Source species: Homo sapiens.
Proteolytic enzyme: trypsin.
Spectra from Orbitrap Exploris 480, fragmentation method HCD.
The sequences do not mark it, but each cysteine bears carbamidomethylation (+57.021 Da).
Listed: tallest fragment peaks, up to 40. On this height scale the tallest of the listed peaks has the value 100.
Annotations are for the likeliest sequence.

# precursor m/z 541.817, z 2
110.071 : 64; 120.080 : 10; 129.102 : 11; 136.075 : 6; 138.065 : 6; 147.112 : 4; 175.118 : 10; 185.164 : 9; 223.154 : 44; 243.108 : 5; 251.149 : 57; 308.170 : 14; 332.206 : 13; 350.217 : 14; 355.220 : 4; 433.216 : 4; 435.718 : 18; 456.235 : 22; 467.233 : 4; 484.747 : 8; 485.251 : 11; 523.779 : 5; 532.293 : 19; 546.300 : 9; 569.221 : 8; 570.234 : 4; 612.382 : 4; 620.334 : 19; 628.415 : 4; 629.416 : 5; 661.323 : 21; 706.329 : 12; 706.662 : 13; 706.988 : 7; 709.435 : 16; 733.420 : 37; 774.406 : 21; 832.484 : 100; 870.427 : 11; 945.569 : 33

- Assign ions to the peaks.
  175.118  y1 +R
620.334  y6
733.420  y7 +L
832.484  y8 +V
945.569  y9 +L
251.149  b2 +HL
350.217  b3 +V
332.206  b3-H2O
223.154  a2
110.071  immonium H

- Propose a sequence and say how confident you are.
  {"HLVLSSGTLR": "confident, 99%"}